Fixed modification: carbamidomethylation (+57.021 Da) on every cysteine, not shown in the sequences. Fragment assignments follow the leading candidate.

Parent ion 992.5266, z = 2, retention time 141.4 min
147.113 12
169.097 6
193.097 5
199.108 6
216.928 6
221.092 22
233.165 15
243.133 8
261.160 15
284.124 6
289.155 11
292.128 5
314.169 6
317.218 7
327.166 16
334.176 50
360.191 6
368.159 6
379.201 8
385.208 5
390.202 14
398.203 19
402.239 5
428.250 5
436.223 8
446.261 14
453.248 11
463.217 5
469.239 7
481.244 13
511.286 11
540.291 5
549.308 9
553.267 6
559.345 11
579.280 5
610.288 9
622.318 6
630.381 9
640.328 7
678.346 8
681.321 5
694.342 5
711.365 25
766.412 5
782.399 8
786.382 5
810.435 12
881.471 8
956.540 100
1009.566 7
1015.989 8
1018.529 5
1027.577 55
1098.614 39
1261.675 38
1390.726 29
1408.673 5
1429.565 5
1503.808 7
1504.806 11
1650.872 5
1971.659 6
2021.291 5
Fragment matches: 147.113 (y1+) | 317.218 (y3+) | 446.261 (y4+) | 559.345 (y5+) | 630.381 (y6+) | 956.540 (y9+) | 1027.577 (y10+) | 1098.614 (y11+) | 1261.675 (y12+) | 1390.726 (y13+) | 1503.808 (y14+) | 1650.872 (y15+) | 221.092 (b2+) | 334.176 (b3+) | 481.244 (b4+) | 428.250 (y4-H2O+) | 1009.566 (y10-H2O+) | 1408.673 (b13-NH3+) | 193.097 (a2+) | 453.248 (a4+) | 169.097 (AP internal) | 199.108 (PT internal) | 233.165 (IF-CO internal) | 243.133 (LE internal) | 261.160 (IF internal) | 314.169 (ALE internal) | 327.166 (PTQ internal) | 385.208 (ALEA internal) | 390.202 (FLE internal) | 398.203 (APTQ internal) | 511.286 (PTQAL internal) | 553.267 (FLEY internal) | 640.328 (PTQALE internal) | 1504.806 (y14+ M+1)
Candidates, best first:
1. GYIFLEYAAPTQALEAVK: secure, 99%
Calculated mass: 1983.0353 Da
Precursor error: +1.7 ppm
Matched intensity: 73%
Bonds covered: 13 of 17
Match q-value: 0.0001
Measured neutral mass: 1983.039 Da
Residues whose order the peaks leave open: G1-Y2, P10-Q12, A16-V17

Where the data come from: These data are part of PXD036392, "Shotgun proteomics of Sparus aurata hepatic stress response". The origin of the sample is Sparus aurata. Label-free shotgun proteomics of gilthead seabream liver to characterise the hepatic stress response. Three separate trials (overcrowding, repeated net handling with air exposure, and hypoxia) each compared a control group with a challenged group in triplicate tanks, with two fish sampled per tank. Enzymatic digestion was performed using trypsin. MS/MS acquired on Q Exactive.